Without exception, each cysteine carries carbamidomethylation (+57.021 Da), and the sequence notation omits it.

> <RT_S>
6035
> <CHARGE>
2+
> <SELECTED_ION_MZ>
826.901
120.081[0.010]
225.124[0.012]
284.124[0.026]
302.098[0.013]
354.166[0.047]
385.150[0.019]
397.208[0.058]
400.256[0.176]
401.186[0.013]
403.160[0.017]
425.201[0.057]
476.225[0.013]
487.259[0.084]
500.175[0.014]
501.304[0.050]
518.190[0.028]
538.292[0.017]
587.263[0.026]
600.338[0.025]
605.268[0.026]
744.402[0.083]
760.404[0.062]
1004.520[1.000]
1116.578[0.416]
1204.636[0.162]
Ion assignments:
* 120.081 = imm. F
* 302.098 = b3
* 400.256 = y4
* 501.304 = y5
* 518.190 = b5-H2O
* 605.268 = int(PYGWT)
* 744.402 = y7
* 1004.520 = y9
* 1204.636 = y11
Best hit: EDGFSLPYGWTPGVK
Certainty: 90%
PTMs: none
Molecular formula: C78H109N17O23
Calculated monoisotopic mass: 1651.7882 Da
Explained intensity: 63%
Backbone bonds with an ion: 6 of 14
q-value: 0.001
Protein match: Myeloperoxidase (MPO, P05164)
Organism: Homo sapiens
Measured neutral mass: 1651.787 Da
Specificity: one end was not made by the enzyme
Residues the ladder does not order: E1-G3, S5-L6, P7-Y8, G9-W10, P12-K15

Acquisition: The analysed material came from Homo sapiens. The sample: clinical group: ovarian cancer metastasis; extract: ECM enrichment, urea solubilization, trypsin digest. The proteins were cleaved with trypsin. The instrument in this experiment was Q Exactive.